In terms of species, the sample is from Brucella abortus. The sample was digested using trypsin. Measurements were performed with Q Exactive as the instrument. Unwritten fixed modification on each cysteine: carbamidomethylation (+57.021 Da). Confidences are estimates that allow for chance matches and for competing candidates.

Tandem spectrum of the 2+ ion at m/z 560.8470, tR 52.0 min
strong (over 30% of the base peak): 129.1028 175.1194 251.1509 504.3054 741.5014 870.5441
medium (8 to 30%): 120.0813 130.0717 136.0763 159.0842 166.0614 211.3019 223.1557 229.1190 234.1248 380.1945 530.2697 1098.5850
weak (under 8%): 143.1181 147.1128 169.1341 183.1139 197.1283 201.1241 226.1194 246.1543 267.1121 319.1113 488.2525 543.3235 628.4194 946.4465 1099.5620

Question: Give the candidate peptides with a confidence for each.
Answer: LHELNLLLR (confidence 99%)

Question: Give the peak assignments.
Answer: 175.1194 y1, 223.1557 a2, 251.1509 b2, 267.1121 internal HE, 380.1945 b3, 504.3054 y8^2+, 628.4194 y5, 741.5014 y6, 870.5441 y7

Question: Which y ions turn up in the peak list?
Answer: y1, y5, y6, y7 and y8.

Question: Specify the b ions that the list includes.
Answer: b2 and b3.